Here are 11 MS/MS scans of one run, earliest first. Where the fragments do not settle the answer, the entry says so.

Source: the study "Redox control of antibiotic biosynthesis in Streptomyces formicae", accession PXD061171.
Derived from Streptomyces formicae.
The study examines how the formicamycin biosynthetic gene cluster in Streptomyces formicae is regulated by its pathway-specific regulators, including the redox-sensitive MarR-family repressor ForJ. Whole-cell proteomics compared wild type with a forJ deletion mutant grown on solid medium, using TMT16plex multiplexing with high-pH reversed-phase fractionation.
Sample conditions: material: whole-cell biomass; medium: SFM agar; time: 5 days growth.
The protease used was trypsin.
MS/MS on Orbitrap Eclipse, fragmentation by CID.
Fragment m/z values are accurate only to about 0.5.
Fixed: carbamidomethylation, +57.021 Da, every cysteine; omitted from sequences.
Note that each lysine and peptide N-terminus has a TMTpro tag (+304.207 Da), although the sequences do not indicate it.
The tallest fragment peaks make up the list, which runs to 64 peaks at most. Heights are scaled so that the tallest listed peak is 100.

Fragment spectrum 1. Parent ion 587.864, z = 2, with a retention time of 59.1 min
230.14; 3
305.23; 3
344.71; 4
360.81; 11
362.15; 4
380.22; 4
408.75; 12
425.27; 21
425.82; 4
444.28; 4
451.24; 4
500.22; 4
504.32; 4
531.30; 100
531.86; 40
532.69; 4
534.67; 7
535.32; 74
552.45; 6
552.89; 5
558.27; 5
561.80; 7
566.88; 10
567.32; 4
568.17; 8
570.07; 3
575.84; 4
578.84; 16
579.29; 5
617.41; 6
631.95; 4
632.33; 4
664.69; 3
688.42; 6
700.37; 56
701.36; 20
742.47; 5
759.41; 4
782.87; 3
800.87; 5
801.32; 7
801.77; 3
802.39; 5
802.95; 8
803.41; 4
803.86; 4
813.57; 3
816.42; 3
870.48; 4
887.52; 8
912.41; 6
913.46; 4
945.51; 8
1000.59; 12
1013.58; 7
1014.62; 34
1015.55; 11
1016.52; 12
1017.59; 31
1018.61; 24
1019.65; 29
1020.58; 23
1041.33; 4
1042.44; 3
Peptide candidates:
  GAALAAGALR: good, 90%
Calculated mass: 1173.7154 Da
Species: Streptomyces formicae
Residues whose order the peaks leave open: none
Assignments:
362.15  b1
504.32  b3
558.27  y6
578.84  precursor-H2O 2+
617.41  b4
688.42  b5
742.47  y8
759.41  b6
813.57  y9
816.42  b7
887.52  b8
1000.59  b9

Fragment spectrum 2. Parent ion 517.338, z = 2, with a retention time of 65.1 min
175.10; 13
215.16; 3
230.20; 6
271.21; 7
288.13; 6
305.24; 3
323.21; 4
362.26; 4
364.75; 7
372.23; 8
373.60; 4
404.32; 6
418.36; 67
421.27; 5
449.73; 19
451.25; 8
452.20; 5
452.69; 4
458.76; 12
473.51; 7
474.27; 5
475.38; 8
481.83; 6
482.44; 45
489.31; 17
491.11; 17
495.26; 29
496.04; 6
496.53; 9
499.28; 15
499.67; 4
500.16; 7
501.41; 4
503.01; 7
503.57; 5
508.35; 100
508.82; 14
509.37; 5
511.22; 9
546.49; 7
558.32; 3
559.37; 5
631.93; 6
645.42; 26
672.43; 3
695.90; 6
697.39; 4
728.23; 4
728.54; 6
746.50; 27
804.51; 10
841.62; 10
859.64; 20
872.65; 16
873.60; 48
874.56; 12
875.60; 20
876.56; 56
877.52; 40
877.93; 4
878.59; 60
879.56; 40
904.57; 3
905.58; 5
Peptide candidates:
  GLAVTLR: tentative, 60%
  GIIGTLR: speculative, 30%
  GIAVTLR: speculative, 5%
Assignments for the leading candidate:
175.10  y1
288.13  y2
362.26  b1
372.23  y3-NH3
475.38  b2
508.35  precursor-H2O 2+
546.49  b3
559.37  y5
645.42  b4
672.43  y6
728.54  b5-H2O
746.50  b5
841.62  b6-H2O
859.64  b6

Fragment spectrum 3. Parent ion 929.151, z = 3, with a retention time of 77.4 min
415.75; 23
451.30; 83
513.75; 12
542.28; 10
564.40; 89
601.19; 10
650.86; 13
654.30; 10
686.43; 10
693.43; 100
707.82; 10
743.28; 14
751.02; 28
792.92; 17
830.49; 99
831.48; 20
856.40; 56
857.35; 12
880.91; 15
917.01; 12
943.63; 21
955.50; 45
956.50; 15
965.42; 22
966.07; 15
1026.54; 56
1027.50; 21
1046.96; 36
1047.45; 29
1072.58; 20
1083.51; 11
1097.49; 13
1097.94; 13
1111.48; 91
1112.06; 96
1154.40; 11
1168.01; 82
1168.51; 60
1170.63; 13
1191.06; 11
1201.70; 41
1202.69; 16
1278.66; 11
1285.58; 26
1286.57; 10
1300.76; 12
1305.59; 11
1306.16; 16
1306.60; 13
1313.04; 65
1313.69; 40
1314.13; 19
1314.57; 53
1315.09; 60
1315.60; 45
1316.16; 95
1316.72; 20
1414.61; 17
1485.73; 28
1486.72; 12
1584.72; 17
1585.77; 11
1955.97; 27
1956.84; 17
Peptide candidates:
  TTFSDVAGSDEAVEELHEIK: firm, 99%
Calculated mass: 2784.4315 Da
Species: Streptomyces formicae
Residues whose order the peaks leave open: T2-F3, S4-D5
Assignments:
415.75  y4 2+
451.30  y1
513.75  b7 2+
542.28  b8 2+
564.40  y2
650.86  y8 2+
654.30  b3
686.43  y9 2+
693.43  y3
707.82  b11 2+
743.28  b12 2+
751.02  y10 2+
792.92  b13 2+
830.49  y4
831.48  y4 isotope
856.40  b5
857.35  b5 isotope
880.91  y13 2+
943.63  y5
955.50  b6
956.50  b6 isotope
965.42  y15 2+
1026.54  b7
1027.50  b7 isotope
1046.96  b17 2+
1072.58  y6
1083.51  b8
1111.48  b18 2+
1168.01  b19 2+
1170.63  b9
1191.06  y19 2+
1201.70  y7
1202.69  y7 isotope
1285.58  b10
1286.57  b10 isotope
1300.76  y8
1414.61  b11
1485.73  b12
1486.72  b12 isotope
1584.72  b13
1585.77  b13 isotope
1955.97  b16
1956.84  b16 isotope

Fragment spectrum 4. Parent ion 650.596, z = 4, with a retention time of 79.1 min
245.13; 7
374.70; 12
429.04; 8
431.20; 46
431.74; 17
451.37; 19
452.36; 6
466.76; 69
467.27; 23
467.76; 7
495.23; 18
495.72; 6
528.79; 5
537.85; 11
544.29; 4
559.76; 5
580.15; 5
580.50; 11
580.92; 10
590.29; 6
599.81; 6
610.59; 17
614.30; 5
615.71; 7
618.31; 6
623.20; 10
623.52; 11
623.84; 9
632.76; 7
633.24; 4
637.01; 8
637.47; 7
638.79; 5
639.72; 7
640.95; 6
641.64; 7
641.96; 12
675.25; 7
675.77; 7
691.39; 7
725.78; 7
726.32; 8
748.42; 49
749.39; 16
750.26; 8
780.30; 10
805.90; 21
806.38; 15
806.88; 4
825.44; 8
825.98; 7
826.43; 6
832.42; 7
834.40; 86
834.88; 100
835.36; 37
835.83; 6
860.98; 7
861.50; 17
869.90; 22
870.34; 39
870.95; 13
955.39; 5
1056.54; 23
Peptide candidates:
  VDTAGLAGCTAVVNLAGAGIGDHR: good, 90%
Calculated mass: 2598.3509 Da
Species: Streptomyces formicae
Residues whose order the peaks leave open: V1-A4, C9-V12, V13-R24
Assignments:
431.20  b6 2+
466.76  b7 2+
537.85  y16 3+
580.50  y18 3+
590.29  y12 2+
691.39  b4
748.42  b5
749.39  b5 isotope
805.90  y16 2+
834.88  y17 2+
861.50  b6
870.34  y18 2+

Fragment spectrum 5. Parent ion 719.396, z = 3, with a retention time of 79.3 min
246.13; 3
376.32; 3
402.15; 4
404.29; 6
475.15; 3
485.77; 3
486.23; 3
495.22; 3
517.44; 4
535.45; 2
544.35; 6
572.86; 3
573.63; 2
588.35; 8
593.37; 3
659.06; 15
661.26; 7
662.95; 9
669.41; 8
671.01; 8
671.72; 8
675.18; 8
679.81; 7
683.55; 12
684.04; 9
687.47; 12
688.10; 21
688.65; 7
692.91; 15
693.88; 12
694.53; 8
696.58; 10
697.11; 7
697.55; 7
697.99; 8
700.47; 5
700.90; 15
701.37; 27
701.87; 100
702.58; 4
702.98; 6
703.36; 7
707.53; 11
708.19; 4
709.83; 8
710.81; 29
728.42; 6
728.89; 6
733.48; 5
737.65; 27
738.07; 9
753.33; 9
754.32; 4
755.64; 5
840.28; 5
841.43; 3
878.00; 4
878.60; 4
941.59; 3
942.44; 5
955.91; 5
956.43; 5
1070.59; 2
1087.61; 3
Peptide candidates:
  TLLTPSAVGATSGFM[+15.9949]GVAR: good, 90%
Calculated mass: 2155.1632 Da
Species: Streptomyces formicae
Residues whose order the peaks leave open: T1-T4, P5-V8, F14-M15, G16-V17, A18-R19
Assignments:
246.13  y2
402.15  y4
535.45  y11 2+
572.86  b9 2+
659.06  b11 2+
696.58  y6
733.48  b4
753.33  y7
754.32  y7 isotope
840.28  y8
841.43  y8 isotope
878.00  b15 2+
941.59  y9
1087.61  b8

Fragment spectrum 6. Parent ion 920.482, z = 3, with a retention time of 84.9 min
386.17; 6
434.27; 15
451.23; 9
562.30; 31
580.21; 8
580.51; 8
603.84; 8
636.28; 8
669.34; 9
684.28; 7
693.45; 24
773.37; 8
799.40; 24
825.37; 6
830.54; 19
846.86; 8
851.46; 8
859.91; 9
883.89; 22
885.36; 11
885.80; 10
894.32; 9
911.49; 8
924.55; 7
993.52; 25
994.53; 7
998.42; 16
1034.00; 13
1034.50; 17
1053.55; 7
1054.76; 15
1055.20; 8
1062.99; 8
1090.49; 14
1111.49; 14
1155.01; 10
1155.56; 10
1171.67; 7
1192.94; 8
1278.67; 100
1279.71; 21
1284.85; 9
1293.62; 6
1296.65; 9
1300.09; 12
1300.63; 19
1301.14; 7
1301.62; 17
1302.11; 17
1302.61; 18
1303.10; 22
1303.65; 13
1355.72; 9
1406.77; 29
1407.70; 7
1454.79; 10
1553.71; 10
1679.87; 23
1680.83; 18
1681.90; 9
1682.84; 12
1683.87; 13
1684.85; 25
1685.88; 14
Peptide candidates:
  AMEGTGFLGQAADNVYHLEK: firm, 99%
Calculated mass: 2758.4245 Da
Species: Streptomyces formicae
Residues whose order the peaks leave open: M2-E3, G4-G6, G9-Q10, A11-D13, N14-V15
Assignments:
434.27  y1-NH3
451.23  y1
562.30  y2-H2O
580.21  y2
603.84  y7 2+
636.28  b3
693.45  y3
830.54  y4
851.46  b6
883.89  b15 2+
993.52  y5
994.53  y5 isotope
998.42  b7
1034.00  b17 2+ or y16 2+
1053.55  y17-H2O 2+
1062.99  y17 2+
1090.49  b18 2+
1111.49  b8
1155.56  b19 2+
1192.94  y19 2+
1278.67  b10-H2O
1279.71  b10-H2O isotope
1296.65  b10
1553.71  b13

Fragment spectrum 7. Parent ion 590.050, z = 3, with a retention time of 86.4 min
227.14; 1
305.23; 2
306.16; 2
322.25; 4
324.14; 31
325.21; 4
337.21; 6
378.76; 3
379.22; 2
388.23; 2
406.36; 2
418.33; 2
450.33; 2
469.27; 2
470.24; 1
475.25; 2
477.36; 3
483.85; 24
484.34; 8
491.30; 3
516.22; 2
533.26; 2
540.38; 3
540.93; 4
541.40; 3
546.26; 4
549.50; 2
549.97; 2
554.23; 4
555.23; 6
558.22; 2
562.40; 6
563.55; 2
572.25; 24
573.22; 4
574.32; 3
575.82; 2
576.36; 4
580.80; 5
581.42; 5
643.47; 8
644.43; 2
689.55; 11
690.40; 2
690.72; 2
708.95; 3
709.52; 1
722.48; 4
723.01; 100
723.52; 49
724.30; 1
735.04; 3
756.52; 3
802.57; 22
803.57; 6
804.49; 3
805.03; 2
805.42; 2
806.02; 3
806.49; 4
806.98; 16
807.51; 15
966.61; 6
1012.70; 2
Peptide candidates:
  ISALLPLKPAH: firm, 99%
Calculated mass: 1767.1268 Da
Species: Streptomyces formicae
Residues whose order the peaks leave open: S2-A3, P9-A10
Assignments:
324.14  y3
378.76  y4 2+
418.33  b1
450.33  b6 2+
477.36  a2
483.85  y6 2+
540.38  y7 2+
576.36  b3
689.55  b4
690.40  b4 isotope
723.01  b8 2+
756.52  y4
802.57  b5
803.57  b5 isotope
806.98  b10 2+
966.61  y6
1012.70  b7

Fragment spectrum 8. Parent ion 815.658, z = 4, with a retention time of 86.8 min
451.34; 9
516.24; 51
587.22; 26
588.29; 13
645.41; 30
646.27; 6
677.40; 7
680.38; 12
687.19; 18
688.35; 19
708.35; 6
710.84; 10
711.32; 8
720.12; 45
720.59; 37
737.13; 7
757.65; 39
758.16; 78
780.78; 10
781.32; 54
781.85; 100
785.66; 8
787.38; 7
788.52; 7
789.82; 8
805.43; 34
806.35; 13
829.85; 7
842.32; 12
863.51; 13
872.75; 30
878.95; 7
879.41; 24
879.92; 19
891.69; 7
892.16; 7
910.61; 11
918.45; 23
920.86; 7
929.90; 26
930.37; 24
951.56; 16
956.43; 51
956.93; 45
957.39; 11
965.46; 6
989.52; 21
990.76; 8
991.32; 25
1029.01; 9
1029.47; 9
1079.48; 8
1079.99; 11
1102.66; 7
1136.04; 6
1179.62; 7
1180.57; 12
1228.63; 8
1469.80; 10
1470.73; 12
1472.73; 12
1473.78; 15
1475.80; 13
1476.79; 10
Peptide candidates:
  NAGEVAEEAYFHHELGVLALCGGQLDR: good, 90%
Calculated mass: 3258.6053 Da
Species: Streptomyces formicae
Residues whose order the peaks leave open: N1-V17, Q24-R27
Assignments:
645.41  y6
646.27  y6 isotope
677.40  y13-H2O 2+
720.12  b17 3+
758.16  b18 3+
781.85  b19 3+
787.38  y7-H2O
805.43  y7
806.35  y7 isotope
872.75  b21 3+
878.95  y16-H2O 2+
910.61  b23 3+
918.45  y8
989.52  y9
1079.99  b17 2+
1102.66  y10
1136.04  b18 2+
1228.63  b20 2+

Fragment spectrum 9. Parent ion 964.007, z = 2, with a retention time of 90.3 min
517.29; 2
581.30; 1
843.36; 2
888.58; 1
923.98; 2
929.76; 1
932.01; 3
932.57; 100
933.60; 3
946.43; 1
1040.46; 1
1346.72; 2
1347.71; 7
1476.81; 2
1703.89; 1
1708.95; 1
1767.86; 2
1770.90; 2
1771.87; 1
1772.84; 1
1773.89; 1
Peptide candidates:
  M[+15.9949]EPQYAWLAQLTR: good, 90%
Calculated mass: 1925.9994 Da
Species: Streptomyces formicae
Residues whose order the peaks leave open: M1-E2, P3-A6, W7-A9, Q10-R13
Assignments:
517.29  y4
581.30  b2
1040.46  b6

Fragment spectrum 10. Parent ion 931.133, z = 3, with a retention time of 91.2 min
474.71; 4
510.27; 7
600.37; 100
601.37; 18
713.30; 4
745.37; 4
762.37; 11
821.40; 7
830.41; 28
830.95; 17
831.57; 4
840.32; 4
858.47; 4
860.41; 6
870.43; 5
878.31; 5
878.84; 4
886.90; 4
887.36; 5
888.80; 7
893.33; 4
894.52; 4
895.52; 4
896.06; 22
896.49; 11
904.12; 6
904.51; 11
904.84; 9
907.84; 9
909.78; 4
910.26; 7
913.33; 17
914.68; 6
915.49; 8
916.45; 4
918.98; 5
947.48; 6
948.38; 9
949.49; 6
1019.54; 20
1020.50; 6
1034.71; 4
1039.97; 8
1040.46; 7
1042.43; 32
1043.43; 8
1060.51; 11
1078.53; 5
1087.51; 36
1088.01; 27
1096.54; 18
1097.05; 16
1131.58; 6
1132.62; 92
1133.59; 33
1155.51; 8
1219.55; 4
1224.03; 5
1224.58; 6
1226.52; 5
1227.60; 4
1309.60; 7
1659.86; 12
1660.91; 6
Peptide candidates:
  DNDLWALPGGGM[+15.9949]DLTDSLPGTAVR: good, 90%
Calculated mass: 2790.3819 Da
Species: Streptomyces formicae
Residues whose order the peaks leave open: D1-L4, P8-T15, D16-S17, P19-T21, A22-R24
Assignments:
600.37  y6
601.37  y6 isotope
745.37  b4-NH3
762.37  b4
821.40  y17-H2O 2+
830.41  y17 2+
886.90  y18 2+
915.49  y9
916.45  y9 isotope
948.38  b5
949.49  b5 isotope
1019.54  b6
1020.50  b6 isotope
1039.97  b17 2+
1087.51  b18-H2O 2+
1096.54  b18 2+
1132.62  b7
1133.59  b7 isotope
1224.03  b21 2+
1659.86  y17
1660.91  y17 isotope

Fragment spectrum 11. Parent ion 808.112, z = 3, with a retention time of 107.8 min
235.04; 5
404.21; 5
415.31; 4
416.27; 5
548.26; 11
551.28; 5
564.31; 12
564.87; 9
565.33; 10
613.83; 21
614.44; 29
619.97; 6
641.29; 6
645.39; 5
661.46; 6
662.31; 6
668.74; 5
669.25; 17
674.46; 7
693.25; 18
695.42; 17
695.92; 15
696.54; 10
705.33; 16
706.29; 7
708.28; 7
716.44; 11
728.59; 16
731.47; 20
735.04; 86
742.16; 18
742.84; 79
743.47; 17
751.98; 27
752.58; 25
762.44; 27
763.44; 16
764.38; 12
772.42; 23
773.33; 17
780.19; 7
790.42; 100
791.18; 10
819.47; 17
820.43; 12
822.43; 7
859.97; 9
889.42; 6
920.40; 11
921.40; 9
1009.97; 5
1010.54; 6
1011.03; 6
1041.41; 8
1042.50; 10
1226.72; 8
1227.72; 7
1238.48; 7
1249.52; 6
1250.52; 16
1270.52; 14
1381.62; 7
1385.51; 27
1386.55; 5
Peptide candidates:
  GGAQLPWLVYLTGGPGFGATR: good, 90%
Calculated mass: 2421.3130 Da
Species: Streptomyces formicae
Residues whose order the peaks leave open: G1-L5, P6-V9, P15-G16, G18-R21
Assignments:
404.21  y4
551.28  y5
695.42  b10 2+
705.33  y7
706.29  y7 isotope
731.47  b5
742.84  b11-H2O 2+
751.98  b11 2+
762.44  y8
763.44  y8 isotope
819.47  y9
859.97  b14 2+
920.40  y10
1226.72  b9
1227.72  b9 isotope